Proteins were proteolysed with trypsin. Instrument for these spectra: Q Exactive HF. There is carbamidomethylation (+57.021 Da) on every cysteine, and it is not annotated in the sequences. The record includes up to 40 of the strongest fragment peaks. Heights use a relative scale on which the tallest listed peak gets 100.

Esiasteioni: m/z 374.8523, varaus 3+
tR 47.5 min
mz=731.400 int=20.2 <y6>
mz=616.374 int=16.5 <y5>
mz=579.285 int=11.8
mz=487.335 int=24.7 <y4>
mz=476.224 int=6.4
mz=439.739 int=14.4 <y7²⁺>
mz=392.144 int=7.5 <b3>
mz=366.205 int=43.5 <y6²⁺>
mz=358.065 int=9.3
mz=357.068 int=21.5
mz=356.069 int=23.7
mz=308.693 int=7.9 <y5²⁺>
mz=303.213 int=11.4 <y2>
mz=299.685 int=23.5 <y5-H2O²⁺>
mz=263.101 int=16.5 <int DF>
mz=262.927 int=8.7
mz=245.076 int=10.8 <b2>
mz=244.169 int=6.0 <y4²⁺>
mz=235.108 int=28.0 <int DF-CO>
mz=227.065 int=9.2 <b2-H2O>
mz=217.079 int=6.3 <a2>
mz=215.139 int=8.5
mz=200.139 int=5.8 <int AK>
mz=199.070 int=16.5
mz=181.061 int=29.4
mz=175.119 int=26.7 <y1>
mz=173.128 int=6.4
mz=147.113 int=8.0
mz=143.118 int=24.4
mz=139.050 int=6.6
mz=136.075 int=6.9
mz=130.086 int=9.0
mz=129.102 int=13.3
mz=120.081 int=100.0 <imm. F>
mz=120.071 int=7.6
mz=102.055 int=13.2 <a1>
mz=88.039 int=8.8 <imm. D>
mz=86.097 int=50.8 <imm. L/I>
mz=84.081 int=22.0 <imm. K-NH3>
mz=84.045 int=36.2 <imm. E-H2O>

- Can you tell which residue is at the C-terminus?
  R, that is, arginine.

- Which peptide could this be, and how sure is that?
  EDFDEIAKR - 99%

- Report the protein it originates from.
  Manganese (Mn) catalase (BATR1942_04810, A0ABM5LVJ7), residues 283 to 291.

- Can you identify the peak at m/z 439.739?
  Peak m/z 439.739 -> y7²⁺: the last 7 residues (FDEIAKR), charge 2+.

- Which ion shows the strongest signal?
  m/z 120.081 represents imm. F, namely the immonium ion of phenylalanine.

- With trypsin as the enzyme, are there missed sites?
  1, located after K8.